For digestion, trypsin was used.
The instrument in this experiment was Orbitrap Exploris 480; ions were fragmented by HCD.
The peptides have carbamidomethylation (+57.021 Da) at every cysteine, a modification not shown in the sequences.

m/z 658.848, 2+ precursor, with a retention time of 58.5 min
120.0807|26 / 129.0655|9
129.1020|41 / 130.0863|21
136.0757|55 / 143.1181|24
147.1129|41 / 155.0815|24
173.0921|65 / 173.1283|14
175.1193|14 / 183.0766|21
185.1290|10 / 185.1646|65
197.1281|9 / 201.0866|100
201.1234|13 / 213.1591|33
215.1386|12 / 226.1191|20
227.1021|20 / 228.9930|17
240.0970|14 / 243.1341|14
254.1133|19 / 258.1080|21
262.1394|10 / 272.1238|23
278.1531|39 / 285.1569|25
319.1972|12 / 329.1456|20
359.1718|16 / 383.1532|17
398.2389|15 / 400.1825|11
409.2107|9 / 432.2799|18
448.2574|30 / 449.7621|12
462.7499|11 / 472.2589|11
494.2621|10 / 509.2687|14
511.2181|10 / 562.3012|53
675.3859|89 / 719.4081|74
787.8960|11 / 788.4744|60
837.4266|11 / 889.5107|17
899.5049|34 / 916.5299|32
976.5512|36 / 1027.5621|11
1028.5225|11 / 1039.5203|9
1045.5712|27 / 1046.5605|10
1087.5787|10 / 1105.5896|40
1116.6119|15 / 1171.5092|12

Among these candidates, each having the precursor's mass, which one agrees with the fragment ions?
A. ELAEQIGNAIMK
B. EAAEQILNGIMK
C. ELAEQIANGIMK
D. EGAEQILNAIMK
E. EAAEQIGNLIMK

(B)
Matching b and y ions: 3 for A, 11 for B, 5 for C, 3 for D and 9 for E.

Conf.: 99%
Peak annotations: {"b2": 201.09, "y6": 675.39, "a2": 173.09, "y7": 788.47, "y5": 562.30, "y1-H2O": 129.10, "y1": 147.11, "y2": 278.15, "y8-NH3": 899.50, "y8": 916.53, "y4": 448.26, "y9": 1045.57, "internal-LNG": 285.16, "b3": 272.12, "b2-H2O": 183.08, "internal-EQ": 258.11, "y1-NH3": 130.09, "internal-AEQ": 329.15, "b3-H2O": 254.11, "b4-H2O": 383.15, "y10": 1116.61, "internal-ILNG": 398.24, "internal-EQ-H2O": 240.10, "internal-AAEQ": 400.18, "y9-H2O": 1027.56, "b5-H2O": 511.22}